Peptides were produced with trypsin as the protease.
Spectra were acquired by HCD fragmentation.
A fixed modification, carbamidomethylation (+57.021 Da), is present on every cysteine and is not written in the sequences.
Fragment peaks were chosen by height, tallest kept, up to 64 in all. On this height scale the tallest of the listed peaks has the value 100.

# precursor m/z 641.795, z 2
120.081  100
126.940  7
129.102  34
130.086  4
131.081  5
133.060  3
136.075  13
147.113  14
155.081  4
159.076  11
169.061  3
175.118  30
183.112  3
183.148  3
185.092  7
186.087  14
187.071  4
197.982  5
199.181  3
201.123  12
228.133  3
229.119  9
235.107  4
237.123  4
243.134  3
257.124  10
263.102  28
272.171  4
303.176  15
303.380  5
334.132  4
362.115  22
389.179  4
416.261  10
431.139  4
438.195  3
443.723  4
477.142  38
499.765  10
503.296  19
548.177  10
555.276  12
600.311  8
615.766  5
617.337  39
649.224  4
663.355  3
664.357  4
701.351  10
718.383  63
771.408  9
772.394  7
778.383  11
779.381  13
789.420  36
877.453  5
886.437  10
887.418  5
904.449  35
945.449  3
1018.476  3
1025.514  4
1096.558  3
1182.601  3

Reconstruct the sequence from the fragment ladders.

A neutral mass of 1281.575 Da follows from the precursor at m/z 641.795 with charge 2+.

y ladder as read from the C-terminus, with water plus a proton (19.018) as the base:
y1 175.118: +156.100 = R
y2 303.176: +128.058 = Q
y3 416.261: +113.085 = L/I
y4 503.296: +87.035 = S
y5 617.337: +114.041 = N
y6 718.383: +101.046 = T
y7 789.420: +71.037 = A
y8 904.449: +115.029 = D
Remainder from the last y ion to MH+: 378.13 = an unread stretch

Sequence with mass gaps: <378.13>DATNSLQR. Each L may be isoleucine.

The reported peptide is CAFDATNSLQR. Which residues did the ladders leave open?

C[Carbamidomethyl]AF weighs 378.136, for the gap of 378.13.
The peptide's calculated mass is 1281.577 Da.

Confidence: 99%
Peak labels:
* 120.081 = F immonium
* 159.076 = internal DA-CO
* 175.118 = y(1)+
* 183.112 = internal SL-H2O
* 187.071 = internal DA
* 201.123 = internal SL
* 235.107 = internal FD-CO
* 263.102 = internal FD
* 303.176 = y(2)+
* 416.261 = y(3)+
* 443.723 = y(8)-H2O++
* 503.296 = y(4)+
* 600.311 = y(5)-NH3+
* 617.337 = y(5)+
* 701.351 = y(6)-NH3+
* 718.383 = y(6)+
* 771.408 = y(7)-H2O+
* 772.394 = y(7)-NH3+
* 789.420 = y(7)+
* 886.437 = y(8)-H2O+
* 887.418 = y(8)-NH3+
* 904.449 = y(8)+